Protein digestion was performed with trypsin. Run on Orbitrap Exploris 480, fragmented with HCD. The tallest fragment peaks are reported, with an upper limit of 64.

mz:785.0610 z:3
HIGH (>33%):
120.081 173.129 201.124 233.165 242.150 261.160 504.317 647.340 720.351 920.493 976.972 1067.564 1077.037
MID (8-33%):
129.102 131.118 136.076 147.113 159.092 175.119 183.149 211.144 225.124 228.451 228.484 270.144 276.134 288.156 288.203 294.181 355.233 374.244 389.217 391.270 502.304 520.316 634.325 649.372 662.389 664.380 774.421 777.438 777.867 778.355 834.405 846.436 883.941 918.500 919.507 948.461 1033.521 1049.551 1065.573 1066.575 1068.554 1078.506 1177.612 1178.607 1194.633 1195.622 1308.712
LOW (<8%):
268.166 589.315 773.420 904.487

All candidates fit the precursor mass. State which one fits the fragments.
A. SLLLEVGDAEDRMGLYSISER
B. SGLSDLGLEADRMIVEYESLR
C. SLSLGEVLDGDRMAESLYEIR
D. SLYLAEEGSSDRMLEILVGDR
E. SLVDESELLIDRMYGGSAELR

The answer is SLSLGEVLDGDRMAESLYEIR, option C.

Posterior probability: 0.99
Marked peaks:
* 175.119 = y1
* 288.203 = y2
* 634.325 = y10(2+)
* 720.351 = y12(2+)
* 777.867 = y13(2+)
* 834.405 = y14(2+)
* 883.941 = y15(2+)
* 948.461 = y16(2+)
* 976.972 = y17(2+)
* 1033.521 = y18(2+)
* 1077.037 = y19(2+)
* 201.124 = b2
* 288.156 = b3
* 270.144 = b3-H2O
* 173.129 = a2
* 136.076 = immonium Y